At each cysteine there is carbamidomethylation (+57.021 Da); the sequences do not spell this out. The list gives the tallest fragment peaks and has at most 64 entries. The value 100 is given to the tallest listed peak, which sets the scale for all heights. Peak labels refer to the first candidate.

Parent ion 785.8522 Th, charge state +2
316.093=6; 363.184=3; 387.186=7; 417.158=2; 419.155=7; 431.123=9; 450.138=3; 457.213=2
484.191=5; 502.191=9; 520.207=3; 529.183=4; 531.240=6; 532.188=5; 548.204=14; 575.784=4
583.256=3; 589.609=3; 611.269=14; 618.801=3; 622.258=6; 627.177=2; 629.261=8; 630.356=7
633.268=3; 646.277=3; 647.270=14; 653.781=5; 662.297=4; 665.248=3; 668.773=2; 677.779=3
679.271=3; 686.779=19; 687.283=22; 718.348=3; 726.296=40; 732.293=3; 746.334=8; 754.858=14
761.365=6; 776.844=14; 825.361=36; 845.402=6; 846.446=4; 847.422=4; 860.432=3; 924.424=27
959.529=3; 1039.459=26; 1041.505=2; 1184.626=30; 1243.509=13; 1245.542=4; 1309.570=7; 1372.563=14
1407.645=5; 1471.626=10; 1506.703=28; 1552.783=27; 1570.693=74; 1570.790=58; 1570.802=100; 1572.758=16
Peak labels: 363.184 y3; 611.269 y5; 726.296 y6; 825.361 y7; 924.424 y8; 1039.459 y9; 1243.509 y11; 622.258 y11(2+); 1372.563 y12; 686.779 y12(2+); 1471.626 y13; 647.270 b6; 746.334 b7; 845.402 b8; 662.297 y6-CH4SO; 761.365 y7-CH4SO; 860.432 y8-CH4SO; 677.779 y12-H2O(2+); 629.261 b6-H2O; 776.844 p-H2O(2+); 1570.693 p; 419.155 internal-GM[Oxidation]DV; 687.283 y12(2+) isotope
Interpretation: VVEGM[Oxidation]DVVDTM[Oxidation]ESK
Confidence: confident
Other candidates: -
Mods: oxidation on M5 and oxidation on M11 | Monoisotopic mass: 1569.6902 Da | Error: -0.2 ppm | Backbone bonds with an ion: 9 of 13 | From protein: Peptidyl-prolyl cis-trans isomerase (ppiab, A0A6P6KVB4) | Observed mass: 1569.690 Da | Order not fixed by the main ion series: G4-M5, T10-M11, E12-K14

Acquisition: Protease for the digest: trypsin. The spectra were recorded on timsTOF Pro.